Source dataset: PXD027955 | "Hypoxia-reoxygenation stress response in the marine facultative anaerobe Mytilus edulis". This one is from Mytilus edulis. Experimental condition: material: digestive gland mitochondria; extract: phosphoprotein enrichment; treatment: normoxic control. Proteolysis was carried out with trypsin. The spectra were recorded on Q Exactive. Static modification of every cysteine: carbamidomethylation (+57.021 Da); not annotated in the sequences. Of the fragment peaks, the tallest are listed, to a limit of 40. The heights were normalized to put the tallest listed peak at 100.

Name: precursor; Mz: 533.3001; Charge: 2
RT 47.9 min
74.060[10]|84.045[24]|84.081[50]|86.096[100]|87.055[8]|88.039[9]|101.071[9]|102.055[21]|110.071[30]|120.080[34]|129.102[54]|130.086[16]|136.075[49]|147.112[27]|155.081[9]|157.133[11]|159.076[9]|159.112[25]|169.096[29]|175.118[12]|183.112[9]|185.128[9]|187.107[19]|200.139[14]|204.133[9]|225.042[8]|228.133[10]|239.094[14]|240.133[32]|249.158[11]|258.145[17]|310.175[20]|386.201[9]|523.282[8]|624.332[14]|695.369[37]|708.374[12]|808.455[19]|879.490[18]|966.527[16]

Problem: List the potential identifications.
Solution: VSALATNVYK
Chance of being right: 99%

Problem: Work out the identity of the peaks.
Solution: 147.112 y1; 310.175 y2; 523.282 y4; 624.332 y5; 695.369 y6; 808.455 y7; 879.490 y8; 966.527 y9; 187.107 b2; 258.145 b3; 129.102 y1-18; 130.086 y1-17; 169.096 b2-18; 240.133 b3-18; 159.112 a2; 157.133 internal AL-28; 159.076 internal SA; 185.128 internal AL; 386.201 internal ATNV; 74.060 immonium T; 84.081 immonium K-17; 86.096 immonium L/I; 87.055 immonium N; 136.075 immonium Y